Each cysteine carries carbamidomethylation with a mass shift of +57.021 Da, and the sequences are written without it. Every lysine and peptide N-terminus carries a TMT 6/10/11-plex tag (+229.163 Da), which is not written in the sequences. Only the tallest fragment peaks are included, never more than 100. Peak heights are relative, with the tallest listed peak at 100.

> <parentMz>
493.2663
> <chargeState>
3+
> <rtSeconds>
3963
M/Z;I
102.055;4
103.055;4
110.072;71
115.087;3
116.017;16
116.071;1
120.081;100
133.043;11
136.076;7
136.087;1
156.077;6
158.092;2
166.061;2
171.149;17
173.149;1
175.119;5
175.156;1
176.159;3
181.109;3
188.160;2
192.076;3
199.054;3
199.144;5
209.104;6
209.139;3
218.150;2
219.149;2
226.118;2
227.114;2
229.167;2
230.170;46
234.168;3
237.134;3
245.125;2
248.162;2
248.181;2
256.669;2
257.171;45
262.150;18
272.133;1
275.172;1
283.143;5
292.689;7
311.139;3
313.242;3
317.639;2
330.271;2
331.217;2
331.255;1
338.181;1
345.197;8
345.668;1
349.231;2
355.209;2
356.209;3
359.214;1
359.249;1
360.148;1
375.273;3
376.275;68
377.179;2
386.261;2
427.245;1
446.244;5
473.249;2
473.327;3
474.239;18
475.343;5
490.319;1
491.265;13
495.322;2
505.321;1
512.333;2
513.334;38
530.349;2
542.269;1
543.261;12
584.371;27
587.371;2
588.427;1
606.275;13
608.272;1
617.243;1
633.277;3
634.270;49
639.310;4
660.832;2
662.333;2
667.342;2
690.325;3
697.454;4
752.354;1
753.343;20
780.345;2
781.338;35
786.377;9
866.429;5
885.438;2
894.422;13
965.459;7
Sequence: N[Deamidated]ECFLAHK [0.99]
Elemental formula: C60[13C]8H106N14[15N]2O18S
Monoisotopic mass: 1476.7801 Da
Backbone bonds with an ion: 7 of 7
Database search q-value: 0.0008
Residues the ladder does not order: none
Marked peaks: 102.06 -> Imm-E; 110.07 -> Imm-H; 120.08 -> Imm-F; 133.04 -> Imm-C(cam); 181.11 -> int. AH-CO; 209.10 -> int. AH; 230.17 -> whole tag; 257.17 -> y2²⁺; 292.69 -> y3²⁺; 345.20 -> b1; 349.23 -> y4²⁺; 359.25 -> y1-NH3; 376.28 -> y1; 446.24 -> a2; 474.24 -> b2; 495.32 -> y2-H2O; 513.33 -> y2; 584.37 -> y3; 606.28 -> a3; 617.24 -> b3-NH3; 634.27 -> b3; 697.45 -> y4; 753.34 -> a4; 781.34 -> b4; 866.43 -> a5; 894.42 -> b5; 965.46 -> b6

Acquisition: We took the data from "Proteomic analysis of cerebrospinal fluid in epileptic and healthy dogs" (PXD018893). The biological material was derived from Canis lupus familiaris. CSF proteins (35 µg) reduced, alkylated, acetone-precipitated, trypsin-digested, TMT sixplex labelled with pooled internal standard; nanoLC on 50 cm PepMap C18, 120 min gradient, Q Exactive Plus positive mode DDA Top8 with HCD. Sample details: material: cerebrospinal fluid. The digestion used trypsin. Note that the instrument was Q Exactive Plus.